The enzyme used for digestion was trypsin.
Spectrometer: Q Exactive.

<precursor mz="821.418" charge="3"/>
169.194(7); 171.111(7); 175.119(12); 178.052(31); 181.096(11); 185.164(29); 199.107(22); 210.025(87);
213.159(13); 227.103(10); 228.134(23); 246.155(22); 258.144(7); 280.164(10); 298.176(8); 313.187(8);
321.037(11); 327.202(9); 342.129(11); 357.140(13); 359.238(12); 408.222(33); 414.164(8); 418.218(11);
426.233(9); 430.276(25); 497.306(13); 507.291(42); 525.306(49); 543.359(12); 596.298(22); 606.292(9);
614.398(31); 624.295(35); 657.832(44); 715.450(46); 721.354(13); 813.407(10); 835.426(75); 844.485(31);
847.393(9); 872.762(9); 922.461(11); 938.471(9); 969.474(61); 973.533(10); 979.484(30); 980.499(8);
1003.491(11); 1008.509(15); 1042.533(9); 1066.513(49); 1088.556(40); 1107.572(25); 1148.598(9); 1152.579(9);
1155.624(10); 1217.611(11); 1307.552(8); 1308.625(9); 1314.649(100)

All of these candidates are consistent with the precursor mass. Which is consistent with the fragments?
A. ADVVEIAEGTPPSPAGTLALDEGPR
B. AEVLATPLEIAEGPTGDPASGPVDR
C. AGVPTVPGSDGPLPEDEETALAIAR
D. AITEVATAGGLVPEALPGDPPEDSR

(C)
How many b and y ions does each candidate match? 1 for A, 1 for B, 19 for C and 1 for D.

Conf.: 99%
What each peak is:
internal PT-CO	171.111
y(1)	175.119
internal PT-H2O	181.096
internal PT	199.107
internal PE	227.103
b(3)	228.134
y(2)	246.155
internal VPT-H2O	280.164
internal VPT	298.176
internal PED	342.129
internal PGSD	357.140
y(3)	359.238
b(5)-H2O	408.222
internal PGSDG	414.164
b(5)	426.233
y(4)	430.276
a(6)	497.306
b(6)-H2O	507.291
b(6)	525.306
y(5)	543.359
y(6)	614.398
y(12)++	657.832
y(7)	715.450
y(8)	844.485
b(11)	938.471
y(19)++	969.474
y(9)	973.533
y(10)	1088.556
b(13)	1148.598
y(11)	1217.611
y(12)	1314.649